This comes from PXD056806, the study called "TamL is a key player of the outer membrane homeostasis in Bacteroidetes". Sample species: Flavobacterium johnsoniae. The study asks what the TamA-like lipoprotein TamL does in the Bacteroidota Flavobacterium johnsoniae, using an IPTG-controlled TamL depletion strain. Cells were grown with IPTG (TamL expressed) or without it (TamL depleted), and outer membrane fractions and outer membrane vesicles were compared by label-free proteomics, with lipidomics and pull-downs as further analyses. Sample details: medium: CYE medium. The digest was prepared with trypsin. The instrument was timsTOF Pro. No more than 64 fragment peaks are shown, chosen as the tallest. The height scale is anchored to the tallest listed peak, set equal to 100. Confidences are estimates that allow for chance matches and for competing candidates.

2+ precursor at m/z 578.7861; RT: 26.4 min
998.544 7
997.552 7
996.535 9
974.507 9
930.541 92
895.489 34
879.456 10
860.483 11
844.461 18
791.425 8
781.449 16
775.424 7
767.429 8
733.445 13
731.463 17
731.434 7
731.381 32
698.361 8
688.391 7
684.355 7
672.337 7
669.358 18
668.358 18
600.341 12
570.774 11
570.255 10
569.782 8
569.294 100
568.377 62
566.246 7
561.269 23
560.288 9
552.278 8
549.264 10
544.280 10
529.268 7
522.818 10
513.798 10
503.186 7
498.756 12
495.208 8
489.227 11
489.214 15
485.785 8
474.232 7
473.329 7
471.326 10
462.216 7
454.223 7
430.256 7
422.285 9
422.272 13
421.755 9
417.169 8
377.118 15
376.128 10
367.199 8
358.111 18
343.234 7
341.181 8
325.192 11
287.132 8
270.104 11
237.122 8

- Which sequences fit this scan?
  C[+57.0215]TNLVGTTYK - very strong, 99%

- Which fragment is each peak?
  569.294: y5 | 668.358: y6 | 781.449: y7 | 895.489: y8 | 996.535: y9 | 376.128: b3 | 489.214: b4 | 569.782: precursor-H2O(2+)

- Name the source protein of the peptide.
  1-acyl-sn-glycerol-3-phosphate acyltransferase (SAMN05444388_108146, A0A1M5RHG8), residues 54 to 63 (not unique: other genes encoding it, 1).